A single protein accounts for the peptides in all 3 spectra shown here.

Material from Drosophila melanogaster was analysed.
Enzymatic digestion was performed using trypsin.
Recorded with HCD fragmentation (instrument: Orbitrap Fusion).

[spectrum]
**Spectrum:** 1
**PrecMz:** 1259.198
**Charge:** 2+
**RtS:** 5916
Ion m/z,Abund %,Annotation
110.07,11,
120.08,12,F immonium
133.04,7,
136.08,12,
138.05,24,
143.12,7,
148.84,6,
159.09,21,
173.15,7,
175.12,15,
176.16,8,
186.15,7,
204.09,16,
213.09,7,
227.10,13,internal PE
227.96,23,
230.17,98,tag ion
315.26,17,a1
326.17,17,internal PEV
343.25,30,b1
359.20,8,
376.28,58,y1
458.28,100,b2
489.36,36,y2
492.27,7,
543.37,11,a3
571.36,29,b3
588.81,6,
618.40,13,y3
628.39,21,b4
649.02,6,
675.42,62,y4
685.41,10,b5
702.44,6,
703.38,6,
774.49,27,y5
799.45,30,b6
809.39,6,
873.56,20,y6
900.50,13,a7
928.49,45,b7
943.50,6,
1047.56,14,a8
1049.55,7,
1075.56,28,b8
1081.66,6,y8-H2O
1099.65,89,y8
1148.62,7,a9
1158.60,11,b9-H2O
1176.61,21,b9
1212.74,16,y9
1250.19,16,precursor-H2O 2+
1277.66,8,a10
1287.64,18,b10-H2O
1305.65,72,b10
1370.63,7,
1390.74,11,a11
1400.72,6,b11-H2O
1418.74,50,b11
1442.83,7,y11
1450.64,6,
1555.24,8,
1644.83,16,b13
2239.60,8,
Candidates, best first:
* (tmt)-LDIGGNEFTELPEVVGELK(tmt) | 99%

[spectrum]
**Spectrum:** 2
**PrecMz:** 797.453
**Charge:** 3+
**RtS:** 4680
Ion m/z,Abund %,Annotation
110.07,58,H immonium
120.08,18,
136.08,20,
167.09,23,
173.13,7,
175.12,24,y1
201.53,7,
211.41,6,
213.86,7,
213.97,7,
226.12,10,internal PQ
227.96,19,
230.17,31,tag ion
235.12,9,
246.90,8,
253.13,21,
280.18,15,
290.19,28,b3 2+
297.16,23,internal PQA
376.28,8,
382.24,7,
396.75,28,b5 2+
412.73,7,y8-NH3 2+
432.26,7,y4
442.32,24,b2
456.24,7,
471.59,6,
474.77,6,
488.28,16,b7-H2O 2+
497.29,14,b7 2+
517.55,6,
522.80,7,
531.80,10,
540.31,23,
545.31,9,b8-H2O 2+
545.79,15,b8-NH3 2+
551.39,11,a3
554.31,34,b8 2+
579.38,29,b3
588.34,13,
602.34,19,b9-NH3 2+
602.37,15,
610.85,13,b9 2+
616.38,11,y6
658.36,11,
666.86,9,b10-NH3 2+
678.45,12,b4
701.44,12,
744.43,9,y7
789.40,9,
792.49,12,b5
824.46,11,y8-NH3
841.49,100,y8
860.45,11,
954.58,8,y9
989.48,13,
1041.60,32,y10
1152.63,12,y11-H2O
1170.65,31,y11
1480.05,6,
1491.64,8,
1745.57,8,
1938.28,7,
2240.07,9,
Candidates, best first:
* (tmt)-VLHVNSNNLESIPQAIGSLR | 99%

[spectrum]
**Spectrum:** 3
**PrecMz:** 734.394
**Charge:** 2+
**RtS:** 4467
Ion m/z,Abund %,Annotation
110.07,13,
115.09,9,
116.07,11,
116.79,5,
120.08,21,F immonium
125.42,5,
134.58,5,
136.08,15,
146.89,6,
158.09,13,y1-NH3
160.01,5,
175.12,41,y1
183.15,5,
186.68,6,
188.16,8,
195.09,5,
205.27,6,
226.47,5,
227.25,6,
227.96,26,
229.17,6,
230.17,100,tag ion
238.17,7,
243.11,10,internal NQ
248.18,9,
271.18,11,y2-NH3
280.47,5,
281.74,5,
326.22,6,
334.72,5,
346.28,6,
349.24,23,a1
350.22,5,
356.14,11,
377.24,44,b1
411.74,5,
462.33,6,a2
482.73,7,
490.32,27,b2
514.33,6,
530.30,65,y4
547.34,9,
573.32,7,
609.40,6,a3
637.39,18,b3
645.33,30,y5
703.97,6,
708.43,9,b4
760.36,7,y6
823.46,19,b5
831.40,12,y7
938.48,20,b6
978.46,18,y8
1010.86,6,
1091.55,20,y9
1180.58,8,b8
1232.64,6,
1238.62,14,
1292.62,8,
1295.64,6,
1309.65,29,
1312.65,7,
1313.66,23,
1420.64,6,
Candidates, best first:
* (tmt)-FLFADDNQLR | 99%

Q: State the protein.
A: Protein lap1 (Lap1, Q9V780).

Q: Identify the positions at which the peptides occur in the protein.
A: VLHVNSNNLESIPQAIGSLR (67-86), LDIGGNEFTELPEVVGELK (183-201), FLFADDNQLR (320-329).

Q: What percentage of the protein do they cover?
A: Sequence coverage is 6% (49 of 849 residues).